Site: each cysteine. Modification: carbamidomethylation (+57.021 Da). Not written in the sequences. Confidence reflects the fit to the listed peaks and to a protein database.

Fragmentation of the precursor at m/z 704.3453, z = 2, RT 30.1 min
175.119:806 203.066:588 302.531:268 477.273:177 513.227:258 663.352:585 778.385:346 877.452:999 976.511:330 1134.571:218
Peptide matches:
1. SDAGTVVDWSSKR (prob. 99%)
PTMs: none
Cleavages seen: 8 of 12
Precursor neutral mass: 1406.676 Da
Residues the ladder does not order: S1-D2, G4-T5, S10-K12
Peak annotations: 175.119 = y1, 203.066 = b2, 477.273 = y4, 513.227 = b6-H2O, 663.352 = y5, 778.385 = y6, 877.452 = y7, 976.511 = y8, 1134.571 = y10

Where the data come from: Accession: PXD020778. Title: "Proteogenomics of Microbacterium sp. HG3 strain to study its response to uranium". The sample is from Microbacterium sp. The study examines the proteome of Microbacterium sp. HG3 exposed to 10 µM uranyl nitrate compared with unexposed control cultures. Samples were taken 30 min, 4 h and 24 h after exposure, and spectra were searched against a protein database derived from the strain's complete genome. Recorded for this sample: strain: HG3. Proteolysis: trypsin. Data were collected on Q Exactive HF.